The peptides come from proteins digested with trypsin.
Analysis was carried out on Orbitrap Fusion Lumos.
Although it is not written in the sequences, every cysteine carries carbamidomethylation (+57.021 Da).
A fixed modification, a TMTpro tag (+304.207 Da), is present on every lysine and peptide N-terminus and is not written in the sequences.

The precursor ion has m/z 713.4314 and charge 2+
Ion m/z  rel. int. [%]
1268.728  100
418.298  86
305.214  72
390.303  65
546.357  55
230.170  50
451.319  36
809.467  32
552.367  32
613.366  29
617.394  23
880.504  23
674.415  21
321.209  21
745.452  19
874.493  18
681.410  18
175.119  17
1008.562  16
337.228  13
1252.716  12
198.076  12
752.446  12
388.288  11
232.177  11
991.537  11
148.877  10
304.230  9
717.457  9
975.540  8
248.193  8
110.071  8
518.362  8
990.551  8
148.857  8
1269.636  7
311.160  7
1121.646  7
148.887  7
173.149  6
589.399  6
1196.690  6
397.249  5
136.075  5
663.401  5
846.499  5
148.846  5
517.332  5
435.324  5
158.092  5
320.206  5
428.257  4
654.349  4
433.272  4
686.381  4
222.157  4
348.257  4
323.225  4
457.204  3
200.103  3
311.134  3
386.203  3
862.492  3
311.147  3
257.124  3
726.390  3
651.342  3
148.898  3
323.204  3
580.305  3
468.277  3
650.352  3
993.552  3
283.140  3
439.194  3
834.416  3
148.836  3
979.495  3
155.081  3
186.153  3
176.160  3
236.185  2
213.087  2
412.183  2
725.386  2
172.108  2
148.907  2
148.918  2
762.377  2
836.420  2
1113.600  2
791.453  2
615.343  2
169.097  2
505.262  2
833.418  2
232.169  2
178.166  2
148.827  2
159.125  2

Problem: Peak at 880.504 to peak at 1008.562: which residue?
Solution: A residue mass of 128.059, that of glutamine (Q), matches the observed gap of 128.058.

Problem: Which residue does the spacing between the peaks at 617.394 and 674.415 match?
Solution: The gap equals 57.021 and corresponds to glycine (G), which has a residue mass of 57.021.

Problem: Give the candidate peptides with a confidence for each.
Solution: {"IQAGAETK": 0.99}

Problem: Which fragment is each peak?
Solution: y1 +K (451.32), y2 +T (552.37), y3 +E (681.41), y4 +A (752.45), y5 +G (809.47), y6 +A (880.50), y7 +Q (1008.56), b1 +I (418.30), b2 +Q (546.36), b3 +A (617.39), b4 +G (674.42), b5 +A (745.45), b6 +E (874.49), b7 +T (975.54), y3-H2O (663.40), y5-H2O (791.45), y6-H2O (862.49), y7-H2O (990.55), y7-NH3 (991.54), a1 (390.30), a2 (518.36), a3 (589.40), a5 (717.46), a6 (846.50), internal QA-CO (172.11), internal QA (200.10), internal QAG (257.12), cleaved tag (305.21)

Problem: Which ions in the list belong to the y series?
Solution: y1, y2, y3, y4, y5, y6 and y7.

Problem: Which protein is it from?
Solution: Melanoma-associated antigen D1 (Maged2, Q9ER67), residues 531 to 538.

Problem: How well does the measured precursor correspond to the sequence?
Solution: m/z (calc) = 713.4315; error = -0.1 ppm.

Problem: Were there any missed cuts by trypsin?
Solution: None present.